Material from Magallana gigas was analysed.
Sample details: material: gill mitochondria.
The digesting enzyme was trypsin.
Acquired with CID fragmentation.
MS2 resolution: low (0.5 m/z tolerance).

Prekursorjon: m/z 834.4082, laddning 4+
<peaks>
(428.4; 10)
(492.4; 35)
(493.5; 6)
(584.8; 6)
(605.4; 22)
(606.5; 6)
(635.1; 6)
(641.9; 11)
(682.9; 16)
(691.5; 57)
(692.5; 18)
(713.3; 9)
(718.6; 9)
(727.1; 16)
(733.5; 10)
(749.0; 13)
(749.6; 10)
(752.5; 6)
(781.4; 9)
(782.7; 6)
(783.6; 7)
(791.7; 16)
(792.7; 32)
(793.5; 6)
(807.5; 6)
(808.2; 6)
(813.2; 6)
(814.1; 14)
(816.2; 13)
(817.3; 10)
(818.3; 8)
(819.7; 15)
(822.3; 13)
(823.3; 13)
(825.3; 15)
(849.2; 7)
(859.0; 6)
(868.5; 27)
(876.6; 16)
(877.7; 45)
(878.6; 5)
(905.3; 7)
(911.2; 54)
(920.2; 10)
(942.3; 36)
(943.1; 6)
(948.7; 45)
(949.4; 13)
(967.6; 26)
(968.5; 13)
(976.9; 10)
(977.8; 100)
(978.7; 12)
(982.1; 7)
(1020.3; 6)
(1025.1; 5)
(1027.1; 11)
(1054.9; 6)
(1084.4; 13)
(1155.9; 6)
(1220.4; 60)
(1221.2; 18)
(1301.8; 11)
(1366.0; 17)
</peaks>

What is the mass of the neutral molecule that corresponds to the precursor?
3333.604 Da. Working: subtract the proton mass 1.00728 from the m/z, then multiply by 4.

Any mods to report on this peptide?
Yes. Modification entry: oxidation on M5 and oxidation on M28.

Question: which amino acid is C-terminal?
R = arginine.

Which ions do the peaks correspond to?
492.4 y4
605.4 y5
733.5 y6
749.0 y12++
792.7 y13++
849.2 y14++
877.7 y15++
942.3 y16++
977.8 y17++
1027.1 y18++
1084.4 y19++
584.8 b10++
641.9 b11++
691.5 b12++
727.1 b13++
791.7 b14++
876.6 b16++
920.2 b17++
976.9 b18++
1155.9 b21++
1220.4 b22++
1301.8 b23++
1366.0 b24++
948.7 b25+++
1025.1 b19-H2O++
819.7 b15++ or y22+++
911.2 b24+++ or b17-H2O++
967.6 b18-H2O++ or b26+++
493.5 y4 isotope
606.5 y5 isotope

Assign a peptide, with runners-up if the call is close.
VFNQM[+15.9949]KDFAANVAEGLSIDDKEYQIGLM[+15.9949]R
Confidence: very strong